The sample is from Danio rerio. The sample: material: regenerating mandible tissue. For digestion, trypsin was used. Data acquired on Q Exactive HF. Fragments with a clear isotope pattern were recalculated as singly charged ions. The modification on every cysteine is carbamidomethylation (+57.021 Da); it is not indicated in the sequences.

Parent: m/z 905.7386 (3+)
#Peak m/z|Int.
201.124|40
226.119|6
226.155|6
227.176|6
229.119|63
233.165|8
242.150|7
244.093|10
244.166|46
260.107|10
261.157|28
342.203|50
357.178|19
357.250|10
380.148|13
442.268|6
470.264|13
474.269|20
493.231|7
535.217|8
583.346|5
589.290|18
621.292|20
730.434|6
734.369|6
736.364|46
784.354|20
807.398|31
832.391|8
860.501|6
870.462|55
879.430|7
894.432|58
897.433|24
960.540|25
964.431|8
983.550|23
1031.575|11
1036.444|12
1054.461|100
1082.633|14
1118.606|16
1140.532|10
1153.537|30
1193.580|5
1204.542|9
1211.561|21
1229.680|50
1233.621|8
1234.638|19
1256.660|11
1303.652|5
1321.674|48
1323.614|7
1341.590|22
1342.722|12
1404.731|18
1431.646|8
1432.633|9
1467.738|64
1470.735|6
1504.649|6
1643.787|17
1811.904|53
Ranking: {"YTDLQYIGEGAYGMVCSAFDNVNK": "very high"}
Modifications: only the fixed ones
Elemental formula: C119H175N29O40S2
Error: -1.9 ppm
Bonds covered: 17 of 23
Stretches of unproven order: Y1-D3, G8-G10, N21-V22, N23-K24
Explained peaks:
261.157 y2
474.269 y4
589.290 y5
736.364 y6
807.398 y7
894.432 y8
1054.461 y9
1153.537 y10
1341.590 y12
1504.649 y13
380.148 b3
493.231 b4
621.292 b5
784.354 b6
897.433 b7
1140.532 b10
1211.561 b11
1431.646 b13
1036.444 y9-H2O
879.430 b7-H2O
244.093 int GEG
357.178 int DLQ